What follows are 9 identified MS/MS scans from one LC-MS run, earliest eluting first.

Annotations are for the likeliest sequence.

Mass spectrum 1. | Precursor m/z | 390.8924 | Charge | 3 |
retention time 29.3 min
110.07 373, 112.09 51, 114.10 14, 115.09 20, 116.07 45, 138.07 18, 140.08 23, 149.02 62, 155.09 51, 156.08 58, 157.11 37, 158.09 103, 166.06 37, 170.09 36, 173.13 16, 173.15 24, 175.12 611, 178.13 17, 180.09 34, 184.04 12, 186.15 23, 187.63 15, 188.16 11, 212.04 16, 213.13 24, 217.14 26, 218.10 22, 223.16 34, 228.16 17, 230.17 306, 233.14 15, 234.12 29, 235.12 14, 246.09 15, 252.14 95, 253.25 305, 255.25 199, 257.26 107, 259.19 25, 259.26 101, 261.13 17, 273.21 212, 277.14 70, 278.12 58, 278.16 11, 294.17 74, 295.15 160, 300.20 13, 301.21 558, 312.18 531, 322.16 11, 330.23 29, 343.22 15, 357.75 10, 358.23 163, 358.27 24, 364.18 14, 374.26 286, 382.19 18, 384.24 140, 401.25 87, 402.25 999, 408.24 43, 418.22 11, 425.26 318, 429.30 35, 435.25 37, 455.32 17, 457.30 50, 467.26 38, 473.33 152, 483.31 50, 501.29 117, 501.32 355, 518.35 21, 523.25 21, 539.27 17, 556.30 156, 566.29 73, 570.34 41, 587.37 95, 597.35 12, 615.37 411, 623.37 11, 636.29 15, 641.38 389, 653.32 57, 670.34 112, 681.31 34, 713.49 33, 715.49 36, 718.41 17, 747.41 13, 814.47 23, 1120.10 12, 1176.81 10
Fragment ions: 175.12 y1, 312.18 y2, 425.26 y3, 213.13 y3^2+, 556.30 y4, 670.34 y5, 301.21 b1, 402.25 b2, 501.32 b3, 615.37 b4, 157.11 y1-H2O, 158.09 y1-NH3, 294.17 y2-H2O, 295.15 y2-NH3, 408.24 y3-NH3, 539.27 y4-NH3, 653.32 y5-NH3, 384.24 b2-H2O, 483.31 b3-H2O, 597.35 b4-H2O, 273.21 a1, 374.26 a2, 473.33 a3, 587.37 a4, 218.10 internal NM-CO, 246.09 internal NM, 382.19 internal MLH, 110.07 Imm-H, 112.09 Imm-R-NH3, 230.17 cleaved tag
Interpretation: [TMT6plex]-ATVNMLHR [very high, 99%]

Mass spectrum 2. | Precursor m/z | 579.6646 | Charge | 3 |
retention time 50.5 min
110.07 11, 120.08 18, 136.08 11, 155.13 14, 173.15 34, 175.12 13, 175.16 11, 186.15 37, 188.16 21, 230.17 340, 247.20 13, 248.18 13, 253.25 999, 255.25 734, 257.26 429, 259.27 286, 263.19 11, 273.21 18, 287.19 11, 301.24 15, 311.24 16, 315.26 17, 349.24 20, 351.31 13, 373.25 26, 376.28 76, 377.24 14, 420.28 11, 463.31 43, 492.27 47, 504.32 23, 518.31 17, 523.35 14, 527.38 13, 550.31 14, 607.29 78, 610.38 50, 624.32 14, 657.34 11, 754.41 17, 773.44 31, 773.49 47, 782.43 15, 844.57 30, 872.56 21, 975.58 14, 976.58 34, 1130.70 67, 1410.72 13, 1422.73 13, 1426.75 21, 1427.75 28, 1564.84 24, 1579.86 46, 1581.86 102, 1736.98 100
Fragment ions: 376.28 y1, 463.31 y2, 610.38 y3, 773.44 y4, 1130.70 y5, 377.24 b1, 492.27 b2, 607.29 b3, 349.24 a1, 1736.98 parent, 120.08 Imm-F, 136.08 Imm-Y, 230.17 cleaved tag
Interpretation: [TMT6plex]-FDDK[TMT6plex]YFSK[TMT6plex] [high, 90%]

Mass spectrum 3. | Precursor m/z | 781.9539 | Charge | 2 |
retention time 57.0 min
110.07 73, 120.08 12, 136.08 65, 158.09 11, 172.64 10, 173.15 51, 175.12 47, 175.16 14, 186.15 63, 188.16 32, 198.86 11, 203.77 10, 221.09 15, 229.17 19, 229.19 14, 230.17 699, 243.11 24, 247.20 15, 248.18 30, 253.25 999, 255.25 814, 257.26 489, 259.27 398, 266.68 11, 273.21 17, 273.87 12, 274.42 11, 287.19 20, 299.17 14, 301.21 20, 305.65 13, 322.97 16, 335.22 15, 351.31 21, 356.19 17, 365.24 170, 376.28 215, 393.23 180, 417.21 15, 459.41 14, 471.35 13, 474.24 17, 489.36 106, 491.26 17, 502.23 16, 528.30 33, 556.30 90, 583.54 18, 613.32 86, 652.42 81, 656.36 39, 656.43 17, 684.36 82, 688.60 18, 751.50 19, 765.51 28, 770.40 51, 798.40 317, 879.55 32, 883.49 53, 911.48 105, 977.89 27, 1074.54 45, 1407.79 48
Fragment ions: 376.28 y1, 489.36 y2, 652.42 y3, 765.51 y4, 879.55 y5, 393.23 b1, 556.30 b2, 613.32 b3, 684.36 b4, 798.40 b5, 911.48 b6, 1074.54 b7, 471.35 y2-H2O, 365.24 a1, 528.30 a2, 656.36 a4, 770.40 a5, 883.49 a6, 243.11 internal GAN, 299.17 internal ANL, 356.19 internal GANL, 136.08 Imm-Y, 230.17 cleaved tag
Interpretation: [TMT6plex]-YYGANLYLK[TMT6plex] [very high, 99%]

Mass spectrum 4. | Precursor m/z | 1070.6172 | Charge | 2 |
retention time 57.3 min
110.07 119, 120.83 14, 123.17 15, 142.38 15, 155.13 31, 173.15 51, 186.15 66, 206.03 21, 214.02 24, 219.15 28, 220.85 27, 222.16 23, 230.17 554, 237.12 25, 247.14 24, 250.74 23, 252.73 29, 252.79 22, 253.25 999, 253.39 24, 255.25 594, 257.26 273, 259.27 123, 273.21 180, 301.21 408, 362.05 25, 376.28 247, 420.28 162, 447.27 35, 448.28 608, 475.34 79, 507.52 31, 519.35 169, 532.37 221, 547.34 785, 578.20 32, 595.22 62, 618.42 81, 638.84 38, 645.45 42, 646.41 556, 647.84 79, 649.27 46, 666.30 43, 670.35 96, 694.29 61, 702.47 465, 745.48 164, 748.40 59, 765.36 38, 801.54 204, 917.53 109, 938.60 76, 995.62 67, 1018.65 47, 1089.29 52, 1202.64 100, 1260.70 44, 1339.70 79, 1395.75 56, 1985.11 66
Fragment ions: 376.28 y1, 475.34 y2, 532.37 y3, 645.45 y4, 702.47 y5, 801.54 y6, 938.60 y7, 995.62 y8, 1395.75 y12, 301.21 b1, 448.28 b2, 547.34 b3, 646.41 b4, 745.48 b5, 917.53 b7, 1202.64 b10, 1339.70 b11, 670.35 b11^2+, 748.40 b13^2+, 273.21 a1, 420.28 a2, 519.35 a3, 618.42 a4, 219.15 internal FV-CO, 247.14 internal FV, 110.07 Imm-H, 230.17 cleaved tag
Interpretation: [TMT6plex]-AFVVVGDNNGHVGLGVK[TMT6plex] [very high, 99%]

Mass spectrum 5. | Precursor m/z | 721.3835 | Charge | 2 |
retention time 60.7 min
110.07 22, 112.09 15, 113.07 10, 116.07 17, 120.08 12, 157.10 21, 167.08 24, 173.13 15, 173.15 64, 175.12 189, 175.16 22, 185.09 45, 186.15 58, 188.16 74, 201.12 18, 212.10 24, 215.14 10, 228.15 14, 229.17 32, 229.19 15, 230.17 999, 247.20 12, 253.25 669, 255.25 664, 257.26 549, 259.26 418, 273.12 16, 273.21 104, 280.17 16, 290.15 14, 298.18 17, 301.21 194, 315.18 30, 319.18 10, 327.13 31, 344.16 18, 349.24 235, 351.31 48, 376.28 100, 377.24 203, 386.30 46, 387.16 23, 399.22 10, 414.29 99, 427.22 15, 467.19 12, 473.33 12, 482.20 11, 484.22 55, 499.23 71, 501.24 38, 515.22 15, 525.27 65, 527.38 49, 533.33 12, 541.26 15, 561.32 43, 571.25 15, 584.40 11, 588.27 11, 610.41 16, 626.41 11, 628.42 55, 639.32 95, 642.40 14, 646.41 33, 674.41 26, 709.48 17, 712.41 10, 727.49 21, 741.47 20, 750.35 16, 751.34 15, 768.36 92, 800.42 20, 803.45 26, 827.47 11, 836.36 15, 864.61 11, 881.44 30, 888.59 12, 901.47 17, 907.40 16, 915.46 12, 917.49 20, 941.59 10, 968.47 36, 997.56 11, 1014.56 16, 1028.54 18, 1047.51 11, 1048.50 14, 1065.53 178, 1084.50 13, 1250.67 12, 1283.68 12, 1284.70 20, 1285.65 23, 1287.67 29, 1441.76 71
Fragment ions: 376.28 y1, 525.27 y2, 639.32 y3, 768.36 y4, 881.44 y5, 968.47 y6, 1065.53 y7, 377.24 b1, 561.32 b3, 674.41 b4, 803.45 b5, 917.49 b6, 750.35 y4-H2O, 751.34 y4-NH3, 1047.51 y7-H2O, 1048.50 y7-NH3, 349.24 a1, 533.33 a3, 646.41 a4, 1441.76 parent, 120.08 Imm-F, 230.17 cleaved tag
Interpretation: [+229.1629]-FPSIENC[+45.9877]K[+229.1629] [high, 90%]

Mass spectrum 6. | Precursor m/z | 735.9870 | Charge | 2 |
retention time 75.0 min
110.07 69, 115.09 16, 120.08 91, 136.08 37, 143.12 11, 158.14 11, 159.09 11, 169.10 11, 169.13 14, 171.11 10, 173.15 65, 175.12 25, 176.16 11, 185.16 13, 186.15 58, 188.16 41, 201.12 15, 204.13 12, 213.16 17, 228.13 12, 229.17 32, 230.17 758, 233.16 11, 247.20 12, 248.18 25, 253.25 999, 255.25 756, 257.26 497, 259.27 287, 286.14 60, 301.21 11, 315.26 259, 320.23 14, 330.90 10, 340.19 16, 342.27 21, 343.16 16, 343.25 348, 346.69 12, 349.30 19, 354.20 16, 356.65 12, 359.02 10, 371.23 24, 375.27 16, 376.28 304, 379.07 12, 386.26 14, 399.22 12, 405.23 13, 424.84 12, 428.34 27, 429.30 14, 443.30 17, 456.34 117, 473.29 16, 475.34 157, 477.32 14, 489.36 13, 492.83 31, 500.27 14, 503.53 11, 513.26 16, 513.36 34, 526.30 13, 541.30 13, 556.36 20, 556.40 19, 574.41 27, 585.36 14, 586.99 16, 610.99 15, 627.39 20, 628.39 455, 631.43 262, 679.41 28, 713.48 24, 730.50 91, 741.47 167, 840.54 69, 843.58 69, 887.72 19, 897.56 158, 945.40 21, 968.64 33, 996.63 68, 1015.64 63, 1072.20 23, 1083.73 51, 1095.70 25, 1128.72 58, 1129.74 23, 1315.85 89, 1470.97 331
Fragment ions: 376.28 y1, 475.34 y2, 574.41 y3, 631.43 y4, 730.50 y5, 843.58 y6, 1015.64 y8, 1128.72 y9, 343.25 b1, 456.34 b2, 513.36 b3, 628.39 b4, 741.47 b5, 840.54 b6, 897.56 b7, 996.63 b8, 1095.70 b9, 556.40 y3-H2O, 713.48 y5-NH3, 315.26 a1, 428.34 a2, 968.64 a8, 1470.97 parent, 286.14 internal IGD, 399.22 internal IGDL, 230.17 cleaved tag
Interpretation: [TMT6plex]-IIGDLVGVVK[TMT6plex] [very high, 99%]

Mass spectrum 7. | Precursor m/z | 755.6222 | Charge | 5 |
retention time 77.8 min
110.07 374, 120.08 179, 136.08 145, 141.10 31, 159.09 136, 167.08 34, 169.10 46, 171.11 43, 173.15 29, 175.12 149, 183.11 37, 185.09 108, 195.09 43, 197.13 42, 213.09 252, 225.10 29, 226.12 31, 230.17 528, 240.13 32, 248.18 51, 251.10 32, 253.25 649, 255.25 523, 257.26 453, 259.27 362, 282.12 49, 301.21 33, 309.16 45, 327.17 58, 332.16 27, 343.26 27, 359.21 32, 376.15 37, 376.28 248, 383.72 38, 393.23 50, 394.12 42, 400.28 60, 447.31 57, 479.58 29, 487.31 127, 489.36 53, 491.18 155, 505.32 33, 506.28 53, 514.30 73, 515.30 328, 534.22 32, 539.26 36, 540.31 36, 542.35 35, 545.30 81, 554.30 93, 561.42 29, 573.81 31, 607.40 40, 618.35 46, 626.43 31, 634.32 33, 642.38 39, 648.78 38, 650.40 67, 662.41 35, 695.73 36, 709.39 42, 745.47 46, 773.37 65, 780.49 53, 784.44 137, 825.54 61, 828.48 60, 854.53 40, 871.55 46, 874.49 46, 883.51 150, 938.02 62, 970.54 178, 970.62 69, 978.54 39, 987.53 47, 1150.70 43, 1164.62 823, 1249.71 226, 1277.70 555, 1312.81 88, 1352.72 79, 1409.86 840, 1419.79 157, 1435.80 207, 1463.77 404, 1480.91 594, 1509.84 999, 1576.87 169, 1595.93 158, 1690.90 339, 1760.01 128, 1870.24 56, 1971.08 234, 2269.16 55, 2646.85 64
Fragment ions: 175.12 y1, 514.30 y4, 871.55 y5, 970.62 y6, 542.35 y7^2+, 1312.81 y9, 1409.86 y10, 1480.91 y11, 1595.93 y12, 1971.08 y15, 359.21 b1, 515.30 b3, 784.44 b6, 883.51 b7, 970.54 b8, 554.30 b9^2+, 1164.62 b10, 1277.70 b11, 1463.77 b12, 1576.87 b13, 1690.90 b14, 854.53 y5-NH3, 545.30 b9-H2O^2+, 573.81 b10-H2O^2+, 487.31 a3, 1249.71 a11, 1435.80 a12, 141.10 internal AP-CO, 169.10 internal AP, 171.11 internal AV, 185.09 internal PD-CO, 195.09 internal HG, 197.13 internal VP, 213.09 internal PD, 225.10 internal SH, 282.12 internal SHG, 309.16 internal PTQ-H2O, 327.17 internal PTQ, 376.15 internal PDY, 394.12 internal DYD, 491.18 internal PDYD, 110.07 Imm-H, 136.08 Imm-Y, 159.09 Imm-W, 230.17 cleaved tag
Interpretation: [TMT6plex]-EGVPTAVSHGLWLNIPDYDAPTQLVK[TMT6plex]PLER [very high, 99%]

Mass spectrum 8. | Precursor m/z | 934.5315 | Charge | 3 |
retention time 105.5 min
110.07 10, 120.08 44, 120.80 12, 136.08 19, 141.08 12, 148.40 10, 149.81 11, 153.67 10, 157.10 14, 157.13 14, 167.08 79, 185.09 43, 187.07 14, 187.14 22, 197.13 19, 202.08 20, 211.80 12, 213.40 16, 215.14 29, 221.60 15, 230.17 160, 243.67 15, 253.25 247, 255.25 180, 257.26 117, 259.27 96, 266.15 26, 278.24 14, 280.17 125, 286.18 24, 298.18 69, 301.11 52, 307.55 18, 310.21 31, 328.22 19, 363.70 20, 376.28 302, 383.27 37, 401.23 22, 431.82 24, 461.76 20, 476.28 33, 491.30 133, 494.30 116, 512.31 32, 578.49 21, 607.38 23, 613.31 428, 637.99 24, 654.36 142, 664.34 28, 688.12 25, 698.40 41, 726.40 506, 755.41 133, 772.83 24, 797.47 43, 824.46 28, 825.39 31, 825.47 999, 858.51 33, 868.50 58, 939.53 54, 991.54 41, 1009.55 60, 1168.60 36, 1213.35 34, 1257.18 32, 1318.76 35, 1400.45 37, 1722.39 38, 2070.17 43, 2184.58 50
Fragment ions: 376.28 y1, 491.30 y2, 654.36 y3, 755.41 y4, 868.50 y5, 939.53 y6, 1168.60 y8, 401.23 b2, 613.31 b4, 726.40 b5, 825.47 b6, 1009.55 b8, 991.54 b8-H2O, 1318.76 b11-H2O, 698.40 a5, 797.47 a6, 157.10 internal PS-CO, 167.08 internal PS-H2O, 185.09 internal PS, 187.07 internal DA, 187.14 internal LT-CO, 197.13 internal VP, 215.14 internal LT, 280.17 internal PSL-H2O, 286.18 internal TLA, 298.18 internal PSL, 301.11 internal NDA, 310.21 internal IVP, 328.22 internal LLT, 512.31 internal PSLLT, 136.08 Imm-Y, 230.17 cleaved tag
Interpretation: [TMT6plex]-GNPDIVPSLLTLAINDALTYDK[TMT6plex] [very high, 99%]

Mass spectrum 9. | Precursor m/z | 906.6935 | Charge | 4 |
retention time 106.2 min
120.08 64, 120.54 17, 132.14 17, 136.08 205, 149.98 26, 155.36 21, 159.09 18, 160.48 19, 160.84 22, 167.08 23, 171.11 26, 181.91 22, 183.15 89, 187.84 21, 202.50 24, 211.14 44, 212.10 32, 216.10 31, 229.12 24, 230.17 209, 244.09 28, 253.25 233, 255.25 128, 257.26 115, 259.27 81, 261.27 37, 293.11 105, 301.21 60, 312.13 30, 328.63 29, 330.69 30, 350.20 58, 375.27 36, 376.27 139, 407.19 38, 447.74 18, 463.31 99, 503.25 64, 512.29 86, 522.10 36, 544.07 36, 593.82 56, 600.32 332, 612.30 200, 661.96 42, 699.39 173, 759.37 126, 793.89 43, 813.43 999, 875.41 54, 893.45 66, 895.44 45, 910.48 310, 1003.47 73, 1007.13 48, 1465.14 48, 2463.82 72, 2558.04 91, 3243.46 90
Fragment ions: 376.27 y1, 463.31 y2, 612.30 y3, 759.37 y4, 301.21 b1, 600.32 b4, 699.39 b5, 813.43 b6, 910.48 b7, 893.45 b7-NH3, 171.11 internal LG, 183.15 internal PL-CO, 211.14 internal PL, 212.10 internal NP, 216.10 internal SQ, 229.12 internal DL, 244.09 internal QD, 293.11 internal YE, 503.25 internal PLYE, 120.08 Imm-F, 136.08 Imm-Y, 230.17 cleaved tag
Interpretation: [+229.1629]-APSDVNPLYEALGLYDLGSSQAMQDFC[+45.9877]SK[+229.1629] [high, 90%]

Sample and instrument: Sample: Lathyrus oleraceus subsp. oleraceus. Conditions of this sample: material: seed protein isolate. Peptides were generated by digestion with trypsin. Measurements were performed with Q Exactive as the instrument.